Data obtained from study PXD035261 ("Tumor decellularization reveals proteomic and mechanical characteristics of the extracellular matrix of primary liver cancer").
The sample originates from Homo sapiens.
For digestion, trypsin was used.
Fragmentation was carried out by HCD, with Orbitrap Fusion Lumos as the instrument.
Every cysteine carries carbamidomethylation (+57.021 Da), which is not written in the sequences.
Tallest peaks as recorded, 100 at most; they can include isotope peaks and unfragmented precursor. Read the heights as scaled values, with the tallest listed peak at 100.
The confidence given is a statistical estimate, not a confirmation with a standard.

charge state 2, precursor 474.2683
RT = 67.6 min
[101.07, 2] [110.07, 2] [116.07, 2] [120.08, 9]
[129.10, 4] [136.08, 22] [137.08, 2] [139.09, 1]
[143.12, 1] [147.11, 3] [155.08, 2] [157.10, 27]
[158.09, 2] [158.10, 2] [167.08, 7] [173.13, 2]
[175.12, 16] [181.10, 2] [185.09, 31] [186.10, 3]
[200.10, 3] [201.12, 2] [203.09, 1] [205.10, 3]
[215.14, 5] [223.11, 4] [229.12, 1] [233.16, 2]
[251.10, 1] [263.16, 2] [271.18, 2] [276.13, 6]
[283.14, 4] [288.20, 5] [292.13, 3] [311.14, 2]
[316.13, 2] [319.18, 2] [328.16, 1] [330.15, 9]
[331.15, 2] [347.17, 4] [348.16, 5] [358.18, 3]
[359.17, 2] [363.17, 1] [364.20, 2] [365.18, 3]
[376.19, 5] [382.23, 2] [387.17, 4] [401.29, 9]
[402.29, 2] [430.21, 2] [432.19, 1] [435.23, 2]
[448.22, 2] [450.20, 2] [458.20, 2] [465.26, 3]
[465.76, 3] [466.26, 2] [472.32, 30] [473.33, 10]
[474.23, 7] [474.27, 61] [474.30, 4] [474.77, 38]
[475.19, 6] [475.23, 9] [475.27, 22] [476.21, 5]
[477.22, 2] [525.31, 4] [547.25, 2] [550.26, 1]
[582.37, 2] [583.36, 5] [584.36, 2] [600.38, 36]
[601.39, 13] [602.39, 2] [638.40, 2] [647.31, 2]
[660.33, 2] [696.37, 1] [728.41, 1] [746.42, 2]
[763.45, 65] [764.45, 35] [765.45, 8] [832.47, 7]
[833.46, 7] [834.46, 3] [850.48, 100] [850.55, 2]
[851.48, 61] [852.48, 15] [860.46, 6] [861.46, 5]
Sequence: PSYQALLR
Assignment confidence: near certain
Modified residues: none | Explained intensity: 81% | Backbone bonds with an ion: 7 of 7 | Protein: Collagen alpha-1(VI) chain (COL6A1, P12109) | Species: Homo sapiens | Cleavage: one end was not made by the enzyme | Order not fixed by the main ion series: none
Labelled peaks:
- imm Q, 101.07
- imm Y, 136.08
- imm Y iso1, 137.08
- a2, 157.10
- y1-NH3, 158.09
- a2 iso1, 158.10
- b2-H2O, 167.08
- y1, 175.12
- b2, 185.09
- b2 iso1, 186.10
- internal QA, 200.10
- internal SY-CO, 223.11
- internal SY, 251.10
- y2-NH3, 271.18
- y2, 288.20
- internal YQ, 292.13
- b3-H2O, 330.15
- b3-H2O iso1, 331.15
- b3, 348.16
- internal YQA, 363.17
- y6^2, 382.23
- y3, 401.29
- y3 iso1, 402.29
- a4, 448.22
- internal SYQA, 450.20
- b4-H2O, 458.20
- prec-H2O^2, 465.26
- y4, 472.32
- y4 iso1, 473.33
- prec^2, 474.27
- prec^2 iso1, 474.77
- prec^2 iso2, 475.27
- b4, 476.21
- b4 iso1, 477.22
- b5, 547.25
- y5-NH3, 583.36
- y5-NH3 iso1, 584.36
- y5, 600.38
- y5 iso1, 601.39
- y5 iso2, 602.39
- b6, 660.33
- y6-NH3, 746.42
- y6, 763.45
- y6 iso1, 764.45
- y6 iso2, 765.45
- y7-H2O, 832.47
- y7, 850.48
- y7 iso1, 851.48
- y7 iso2, 852.48